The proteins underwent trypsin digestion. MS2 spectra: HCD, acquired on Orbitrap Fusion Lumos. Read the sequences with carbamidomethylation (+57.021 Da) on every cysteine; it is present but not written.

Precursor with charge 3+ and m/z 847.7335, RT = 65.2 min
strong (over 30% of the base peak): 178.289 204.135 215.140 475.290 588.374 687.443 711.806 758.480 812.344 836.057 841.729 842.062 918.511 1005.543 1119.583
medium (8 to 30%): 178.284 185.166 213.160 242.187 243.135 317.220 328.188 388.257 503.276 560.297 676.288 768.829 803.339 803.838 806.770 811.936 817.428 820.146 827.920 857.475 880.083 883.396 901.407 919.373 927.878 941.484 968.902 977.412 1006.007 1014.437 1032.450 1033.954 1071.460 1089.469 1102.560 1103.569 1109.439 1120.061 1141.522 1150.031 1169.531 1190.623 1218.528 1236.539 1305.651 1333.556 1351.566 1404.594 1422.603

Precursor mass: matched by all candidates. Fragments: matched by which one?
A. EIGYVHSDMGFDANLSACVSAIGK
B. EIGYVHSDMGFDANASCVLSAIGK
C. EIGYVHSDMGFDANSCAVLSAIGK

The answer is C.

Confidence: high
Peak annotations:
int. VL-CO: 185.166
y2: 204.135
int. VL: 213.160
a2: 215.140
b2: 243.135
y3: 317.220
y4: 388.257
y5: 475.290
y10^2: 503.276
y11^2: 560.297
y6: 588.374
b12^2: 676.288
y7: 687.443
b13^2: 711.806
y8: 758.480
b14^2: 768.829
b15-H2O^2: 803.339
b15-NH3^2: 803.838
b15^2: 812.344
p-H2O^3: 841.729
p-NH3^3: 842.062
b8-H2O: 883.396
b8: 901.407
y9: 918.511
b17-NH3^2: 919.373
b17^2: 927.878
b18-NH3^2: 968.902
b18^2: 977.412
y10: 1005.543
b9-H2O: 1014.437
b9: 1032.450
b19^2: 1033.954
b10-H2O: 1071.460
b10: 1089.469
y11-NH3: 1102.560
y11-NH3 M+1: 1103.569
y11: 1119.583
y22-NH3^2: 1141.522
y22^2: 1150.031
b22^2: 1169.531
y12: 1190.623
b11-H2O: 1218.528
b11: 1236.539
y13: 1305.651
b12-H2O: 1333.556
b12: 1351.566
b13-H2O: 1404.594
b13: 1422.603